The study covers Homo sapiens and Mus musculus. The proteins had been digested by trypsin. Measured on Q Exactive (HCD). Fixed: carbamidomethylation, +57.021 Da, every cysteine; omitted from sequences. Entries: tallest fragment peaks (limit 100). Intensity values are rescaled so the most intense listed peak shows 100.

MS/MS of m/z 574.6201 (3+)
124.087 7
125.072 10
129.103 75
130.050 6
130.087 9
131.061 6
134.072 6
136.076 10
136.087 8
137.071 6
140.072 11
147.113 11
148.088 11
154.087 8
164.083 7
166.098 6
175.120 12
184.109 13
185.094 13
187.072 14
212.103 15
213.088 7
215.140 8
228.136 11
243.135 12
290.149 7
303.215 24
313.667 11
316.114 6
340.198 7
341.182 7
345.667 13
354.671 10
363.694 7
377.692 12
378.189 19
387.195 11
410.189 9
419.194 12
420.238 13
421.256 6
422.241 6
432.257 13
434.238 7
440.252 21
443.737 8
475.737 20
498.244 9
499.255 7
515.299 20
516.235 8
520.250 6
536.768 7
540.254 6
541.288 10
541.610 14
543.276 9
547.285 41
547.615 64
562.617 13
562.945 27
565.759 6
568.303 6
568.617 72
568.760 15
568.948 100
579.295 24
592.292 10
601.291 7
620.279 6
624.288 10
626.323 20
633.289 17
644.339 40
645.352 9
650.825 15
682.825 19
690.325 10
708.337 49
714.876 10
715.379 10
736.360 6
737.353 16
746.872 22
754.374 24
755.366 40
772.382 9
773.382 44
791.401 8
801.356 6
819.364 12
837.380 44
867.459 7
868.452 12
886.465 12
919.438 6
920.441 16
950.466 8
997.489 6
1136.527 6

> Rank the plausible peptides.
QTKVEGELEEM[Oxidation]ERK
Probability correct: 0.99

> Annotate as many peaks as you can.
{"129.103": "y1-H2O", "130.087": "y1-NH3", "147.113": "y1", "187.072": "internal EG", "212.103": "b2-H2O", "213.088": "b2-NH3", "215.140": "internal EL-CO", "243.135": "internal EL", "290.149": "y4 2+", "303.215": "y2", "316.114": "internal EGE", "340.198": "b3-H2O", "341.182": "b3-NH3", "345.667": "y5-H2O 2+", "354.671": "y5 2+", "377.692": "b7-H2O 2+", "387.195": "y6-CH4SO 2+", "410.189": "y6-H2O 2+", "419.194": "y6 2+", "432.257": "y3", "434.238": "b8-H2O 2+", "440.252": "b4-NH3", "443.737": "y7-CH4SO 2+", "475.737": "y7 2+", "515.299": "y4-CH4SO", "540.254": "y8 2+", "568.617": "precursor-H2O 3+", "568.948": "precursor-NH3 3+", "579.295": "y4", "601.291": "y10-CH4SO 2+", "624.288": "y10-H2O 2+", "626.323": "b6-NH3", "633.289": "y10 2+", "644.339": "y5-CH4SO", "650.825": "y11-CH4SO 2+", "682.825": "y11 2+", "690.325": "y5-H2O", "708.337": "y5", "714.876": "y12-CH4SO 2+", "715.379": "y12-CH4SO 2+ M+1", "746.872": "y12 2+", "754.374": "b7-H2O", "755.366": "b7-NH3", "772.382": "b7", "773.382": "y6-CH4SO", "819.364": "y6-H2O", "837.380": "y6", "867.459": "b8-H2O", "868.452": "b8-NH3", "886.465": "y7-CH4SO", "950.466": "y7", "997.489": "b9-NH3", "1136.527": "y9"}

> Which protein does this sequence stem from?
Myosin-10 (MYH10, P35580, Homo sapiens), residues 868 to 881 (shared; other genes: 1).

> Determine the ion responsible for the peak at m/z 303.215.
You are looking at y2 at m/z 303.215, which corresponds to the last 2 residues (RK), charge 1+.

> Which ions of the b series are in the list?
b7.